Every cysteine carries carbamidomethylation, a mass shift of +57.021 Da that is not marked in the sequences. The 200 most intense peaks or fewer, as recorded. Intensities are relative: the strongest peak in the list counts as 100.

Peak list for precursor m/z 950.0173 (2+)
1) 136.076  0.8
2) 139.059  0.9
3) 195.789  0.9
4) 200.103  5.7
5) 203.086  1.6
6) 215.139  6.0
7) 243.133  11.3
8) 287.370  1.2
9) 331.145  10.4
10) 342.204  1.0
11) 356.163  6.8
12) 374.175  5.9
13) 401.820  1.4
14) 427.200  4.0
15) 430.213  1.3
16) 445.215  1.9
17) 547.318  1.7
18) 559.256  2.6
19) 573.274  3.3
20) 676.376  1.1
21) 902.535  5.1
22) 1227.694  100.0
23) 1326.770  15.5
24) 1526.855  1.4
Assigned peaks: 200.103 is int AQ, 203.086 is int MA, 215.139 is a_2, 243.133 is b_2, 331.145 is int MAQ, 342.204 is int LDL, 356.163 is b_3-H2O, 374.175 is b_3, 427.200 is b_4-H2O, 430.213 is int MAQV, 445.215 is b_4, 547.318 is y_5, 573.274 is b_5, 676.376 is y_6, 902.535 is y_8, 1227.694 is y_11, 1326.770 is y_12
What it could be: {"EIMAQVPLDLIETISAR": 0.90}
Molecular formula: C83H143N21O27S | Theoretical neutral mass: 1898.0183 Da | Precursor mass error: +0.9 ppm | Share of listed intensity explained: 95% | Bond coverage: 8 of 16 | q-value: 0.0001 | Species: Nitrososphaera viennensis | Observed mass: 1898.020 Da | Residues the ladder does not order: E1-I2, P7-D9, T13-R17

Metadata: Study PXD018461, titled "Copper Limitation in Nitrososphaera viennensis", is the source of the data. The biological material was derived from Nitrososphaera viennensis EN76. The sample: strain: EN76; material: cells; treatment: copper limitation (TETA chelator); time: 13 days; extract: TRIzol protein extract. The sample was digested using trypsin. Recorded on Q Exactive Plus. The peak lists were processed by MaxQuant, which moves fragments of known charge to their 1+ m/z.